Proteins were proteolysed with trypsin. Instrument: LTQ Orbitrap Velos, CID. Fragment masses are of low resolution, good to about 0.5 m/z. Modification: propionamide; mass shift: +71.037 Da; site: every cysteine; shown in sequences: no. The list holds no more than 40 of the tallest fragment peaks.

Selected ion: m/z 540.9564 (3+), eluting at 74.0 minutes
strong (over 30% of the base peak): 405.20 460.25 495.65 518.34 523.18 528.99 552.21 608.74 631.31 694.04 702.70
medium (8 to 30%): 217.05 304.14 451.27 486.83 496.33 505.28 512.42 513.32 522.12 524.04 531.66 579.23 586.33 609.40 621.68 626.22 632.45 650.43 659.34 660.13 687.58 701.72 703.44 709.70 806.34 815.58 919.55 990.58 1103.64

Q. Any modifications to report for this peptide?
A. No, none to report.

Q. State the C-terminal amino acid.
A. Arginine (R)

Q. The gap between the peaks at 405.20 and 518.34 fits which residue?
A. The interval measures 113.14 and matches leucine or isoleucine (L/I), residue mass 113.08.

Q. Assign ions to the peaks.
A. 217.05 b2, 304.14 y2, 405.20 y3, 451.27 b9-H2O++, 460.25 b9++, 486.83 b10-H2O++, 495.65 b10++, 518.34 y4, 522.12 y9++, 552.21 b11++, 579.23 b6, 608.74 b12++, 631.31 y5 or y11++, 659.34 b13++, 694.04 y13-H2O++, 702.70 y6 or y13++, 806.34 b8, 815.58 y7, 919.55 b9, 990.58 b10, 1103.64 b11

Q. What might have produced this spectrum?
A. DTGSAFVQIALLTER, 0.99

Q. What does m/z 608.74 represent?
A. For m/z 608.74, the assignment is b12++: the first 12 residues (DTGSAFVQIALL), charge 2+.

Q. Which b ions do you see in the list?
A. b2, b6, b8, b9, b10, b11, b12 and b13.